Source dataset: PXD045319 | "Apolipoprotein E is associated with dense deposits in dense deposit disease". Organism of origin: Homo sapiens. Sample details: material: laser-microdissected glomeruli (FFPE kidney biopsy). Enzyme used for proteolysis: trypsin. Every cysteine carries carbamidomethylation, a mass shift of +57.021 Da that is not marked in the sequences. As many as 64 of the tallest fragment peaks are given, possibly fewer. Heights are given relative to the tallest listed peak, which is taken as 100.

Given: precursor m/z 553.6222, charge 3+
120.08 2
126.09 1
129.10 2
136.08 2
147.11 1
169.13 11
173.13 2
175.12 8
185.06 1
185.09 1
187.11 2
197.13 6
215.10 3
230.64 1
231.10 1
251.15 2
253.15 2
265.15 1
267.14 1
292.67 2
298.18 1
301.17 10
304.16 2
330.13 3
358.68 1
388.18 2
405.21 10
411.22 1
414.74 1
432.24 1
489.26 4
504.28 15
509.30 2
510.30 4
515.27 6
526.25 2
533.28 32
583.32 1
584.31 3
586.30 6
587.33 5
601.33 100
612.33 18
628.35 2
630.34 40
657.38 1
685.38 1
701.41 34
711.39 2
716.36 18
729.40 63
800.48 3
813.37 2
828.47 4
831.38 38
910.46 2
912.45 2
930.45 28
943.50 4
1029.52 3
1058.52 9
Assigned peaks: 175.12 -> y1 | 304.16 -> y2 | 405.21 -> y3 | 504.28 -> y4 | 601.33 -> y5 | 301.17 -> y5++ | 716.36 -> y6 | 358.68 -> y6++ | 831.38 -> y7 | 930.45 -> y8 | 1029.52 -> y9 | 515.27 -> y9++ | 432.24 -> b4 | 533.28 -> b5 | 267.14 -> b5++ | 630.34 -> b6 | 729.40 -> b7 | 828.47 -> b8 | 414.74 -> b8++ | 943.50 -> b9 | 1058.52 -> b10 | 388.18 -> y3-NH3 | 583.32 -> y5-H2O | 584.31 -> y5-NH3 | 813.37 -> y7-H2O | 912.45 -> y8-H2O | 612.33 -> b6-H2O | 711.39 -> b7-H2O | 701.41 -> a7 | 800.48 -> a8 | 169.13 -> int. PV-CO | 187.11 -> int. VD-CO | 197.13 -> int. PV | 215.10 -> int. VD | 231.10 -> int. TE | 298.18 -> int. TPV | 330.13 -> int. VDD | 411.22 -> int. PVVD | 526.25 -> int. PVVDD | 120.08 -> imm(F)
Leading candidate: GR[Methyl]GFTPVVDDPVTER
Reliability: 0.85
Modifications: methylation on R2
Molecular formula: C72H115N21O24
Theoretical neutral mass: 1657.8424 Da
Intensity explained: 92%
Bonds covered: 11 of 14
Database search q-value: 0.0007
Source protein: Nebulette (NEBL, O76041)
Species: Homo sapiens
Precursor neutral mass: 1657.845 Da